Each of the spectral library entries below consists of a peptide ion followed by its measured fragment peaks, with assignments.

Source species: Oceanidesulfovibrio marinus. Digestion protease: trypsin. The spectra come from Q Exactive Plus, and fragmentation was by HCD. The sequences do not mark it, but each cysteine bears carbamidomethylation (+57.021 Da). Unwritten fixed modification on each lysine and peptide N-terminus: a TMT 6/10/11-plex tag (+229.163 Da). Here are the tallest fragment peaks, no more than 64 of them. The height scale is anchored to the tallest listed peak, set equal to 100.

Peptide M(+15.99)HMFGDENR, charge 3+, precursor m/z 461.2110
102.06	3	imm(E)
104.05	33	imm(M)
110.07	16	imm(H)
112.09	3	imm(R-17)
120.08	18	imm(F)
136.08	3	?
136.09	2	?
156.08	8	?
158.09	6	y1-17
164.08	3	?
171.11	2	?
175.12	17	y1
178.05	3	?
211.64	14	?
221.27	2	?
225.64	7	?
227.11	2	?
230.17	14	tag ion
243.13	3	?
243.64	24	?
248.18	15	?
251.12	7	?
257.64	18	b2^2+
272.14	3	y2-17
277.16	2	?
289.16	12	y2
291.16	4	?
309.16	2	?
312.18	2	?
313.21	5	?
323.16	5	b3^2+
341.02	2	?
350.69	3	?
359.03	19	?
375.27	2	?
376.28	5	?
377.20	6	b1
387.22	7	?
400.19	2	y3-18
418.20	12	y3
422.27	4	?
428.26	3	?
428.76	100	?
429.09	7	?
430.87	2	?
432.27	3	?
439.73	2	?
439.88	8	parent-64^3+
450.27	29	b2-64
450.72	3	?
453.25	2	?
473.33	3	?
486.27	5	a2
514.26	32	b2
533.23	5	y4
554.30	5	?
581.30	5	b3-64
590.25	30	y5
610.85	2	?
645.30	3	b3
699.40	2	?
720.29	2	y6-17
737.32	28	y6
868.36	4	y7
Match probability: 99%